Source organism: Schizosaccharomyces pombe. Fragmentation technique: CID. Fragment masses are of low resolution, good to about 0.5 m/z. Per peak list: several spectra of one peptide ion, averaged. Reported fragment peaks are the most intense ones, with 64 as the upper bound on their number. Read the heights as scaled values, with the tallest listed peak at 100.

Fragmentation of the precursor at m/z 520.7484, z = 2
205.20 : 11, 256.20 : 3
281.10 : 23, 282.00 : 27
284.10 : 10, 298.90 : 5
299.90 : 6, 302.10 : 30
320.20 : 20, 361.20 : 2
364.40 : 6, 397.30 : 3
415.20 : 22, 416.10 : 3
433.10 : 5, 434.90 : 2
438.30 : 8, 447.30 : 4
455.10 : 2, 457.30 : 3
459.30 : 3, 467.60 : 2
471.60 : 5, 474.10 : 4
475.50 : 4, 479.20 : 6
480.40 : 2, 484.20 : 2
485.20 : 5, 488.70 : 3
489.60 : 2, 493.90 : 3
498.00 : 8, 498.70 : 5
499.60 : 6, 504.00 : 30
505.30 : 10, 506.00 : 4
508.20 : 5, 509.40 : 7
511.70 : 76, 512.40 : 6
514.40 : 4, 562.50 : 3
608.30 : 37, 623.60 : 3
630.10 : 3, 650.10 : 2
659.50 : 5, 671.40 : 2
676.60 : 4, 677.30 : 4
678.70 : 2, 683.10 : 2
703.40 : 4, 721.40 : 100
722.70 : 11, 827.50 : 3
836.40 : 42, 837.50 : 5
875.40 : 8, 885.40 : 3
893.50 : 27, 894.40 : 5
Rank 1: HLLDEIDGE
Confidence: almost certain
PTMs: none | Chemical formula: C44H69N11O18 | Theoretical neutral mass: 1039.4822 Da | Matched intensity: 61% | Source protein: Uncharacterized protein C24B11.05 (SPAC24B11.05, Q09893) | Organism: Schizosaccharomyces pombe | Residues whose order the peaks leave open: H1-L3
Interpreted peaks:
205.20 : 11 y2, 256.20 : 3 ?
281.10 : 23 ?, 282.00 : 27 ?
284.10 : 10 ?, 298.90 : 5 ?
299.90 : 6 ?, 302.10 : 30 y3-H2O
320.20 : 20 y3, 361.20 : 2 ?
364.40 : 6 b3, 397.30 : 3 ?
415.20 : 22 y4-H2O, 416.10 : 3 y4-H2O iso1
433.10 : 5 ?, 434.90 : 2 ?
438.30 : 8 ?, 447.30 : 4 ?
455.10 : 2 ?, 457.30 : 3 ?
459.30 : 3 ?, 467.60 : 2 ?
471.60 : 5 ?, 474.10 : 4 ?
475.50 : 4 ?, 479.20 : 6 b4
480.40 : 2 b4 iso1, 484.20 : 2 ?
485.20 : 5 ?, 488.70 : 3 ?
489.60 : 2 ?, 493.90 : 3 ?
498.00 : 8 ?, 498.70 : 5 ?
499.60 : 6 ?, 504.00 : 30 ?
505.30 : 10 ?, 506.00 : 4 ?
508.20 : 5 ?, 509.40 : 7 ?
511.70 : 76 p-H2O^2+, 512.40 : 6 ?
514.40 : 4 ?, 562.50 : 3 ?
608.30 : 37 b5, 623.60 : 3 ?
630.10 : 3 ?, 650.10 : 2 ?
659.50 : 5 ?, 671.40 : 2 ?
676.60 : 4 ?, 677.30 : 4 y6
678.70 : 2 ?, 683.10 : 2 ?
703.40 : 4 b6-H2O, 721.40 : 100 b6
722.70 : 11 ?, 827.50 : 3 ?
836.40 : 42 b7, 837.50 : 5 b7 iso1
875.40 : 8 b8-H2O, 885.40 : 3 y8-H2O
893.50 : 27 b8, 894.40 : 5 b8 iso1